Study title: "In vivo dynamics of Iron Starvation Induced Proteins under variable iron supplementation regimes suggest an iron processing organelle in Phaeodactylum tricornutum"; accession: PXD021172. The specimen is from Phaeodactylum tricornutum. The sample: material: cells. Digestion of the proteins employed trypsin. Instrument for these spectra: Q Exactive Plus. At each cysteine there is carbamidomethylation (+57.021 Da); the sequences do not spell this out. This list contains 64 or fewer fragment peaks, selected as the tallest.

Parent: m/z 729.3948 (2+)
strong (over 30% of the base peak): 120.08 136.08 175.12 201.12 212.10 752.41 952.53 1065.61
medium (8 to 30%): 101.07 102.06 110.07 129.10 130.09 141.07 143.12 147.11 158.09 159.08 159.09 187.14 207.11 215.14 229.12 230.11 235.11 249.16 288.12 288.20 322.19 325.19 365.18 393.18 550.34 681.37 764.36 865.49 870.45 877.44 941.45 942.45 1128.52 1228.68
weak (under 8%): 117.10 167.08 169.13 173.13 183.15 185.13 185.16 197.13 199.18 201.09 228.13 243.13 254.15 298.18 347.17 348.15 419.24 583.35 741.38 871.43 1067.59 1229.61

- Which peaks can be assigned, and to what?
  y1 = 175.12, y2 = 288.20, y4 = 550.34, y5 = 681.37, y6 = 752.41, y7 = 865.49, y8 = 952.53, y9 = 1065.61, y10 = 1228.68, b2 = 159.08, b3 = 230.11, b4 = 393.18, y1-NH3 = 158.09, b2-H2O = 141.07, b3-H2O = 212.10, a4 = 365.18, internal IS-CO = 173.13, internal IA = 185.13, internal IS = 201.12, internal AY-CO = 207.11, internal AY = 235.11, Imm-Y = 136.08

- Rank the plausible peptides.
  GTAYISIAMYVIR
Assignment confidence: 0.99
Other contenders: none

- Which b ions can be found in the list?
  b2, b3 and b4.

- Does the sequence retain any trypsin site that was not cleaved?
  It has none.

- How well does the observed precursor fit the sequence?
  Theoretical m/z = 729.3947, thus error = +0.2 ppm.